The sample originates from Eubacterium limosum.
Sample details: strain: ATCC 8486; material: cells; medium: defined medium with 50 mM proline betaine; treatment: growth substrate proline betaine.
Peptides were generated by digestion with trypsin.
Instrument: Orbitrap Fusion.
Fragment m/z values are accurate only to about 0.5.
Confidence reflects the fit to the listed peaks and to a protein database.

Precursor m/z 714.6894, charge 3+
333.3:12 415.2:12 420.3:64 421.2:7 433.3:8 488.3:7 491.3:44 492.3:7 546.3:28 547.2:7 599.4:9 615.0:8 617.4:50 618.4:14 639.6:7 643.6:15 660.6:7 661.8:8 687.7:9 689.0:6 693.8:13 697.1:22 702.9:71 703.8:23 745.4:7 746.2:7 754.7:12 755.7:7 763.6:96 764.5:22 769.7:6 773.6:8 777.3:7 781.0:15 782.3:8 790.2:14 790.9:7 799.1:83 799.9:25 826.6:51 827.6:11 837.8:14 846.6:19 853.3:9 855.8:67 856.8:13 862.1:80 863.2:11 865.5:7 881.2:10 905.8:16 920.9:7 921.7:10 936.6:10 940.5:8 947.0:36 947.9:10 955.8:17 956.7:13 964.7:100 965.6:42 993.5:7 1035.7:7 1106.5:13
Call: DVSMLAPSIYEAFNIASTGR (0.99)
Explained intensity: 62%; Neutral mass: 2141.046 Da
Identified fragments: y3 333.3 | b4-18 415.2 | y4 420.3 | y4+i 421.2 | b4 or y8^2 433.3 | y5 491.3 | y5+i 492.3 | b5 546.3 | b5+i 547.2 | b6-18 599.4 | y11^2 615.0 | b6 617.4 | b6+i 618.4 | b12^2 639.6 | y14^2 763.6 | y15^2 799.1 | b15^2 826.6 | y16-18^2 846.6 | y16^2 855.8 | b16^2 862.1 | y8 865.5 | b17^2 905.8 | y17^2 920.9 | y9 936.6 | b18-18^2 947.0 | y18^2 964.7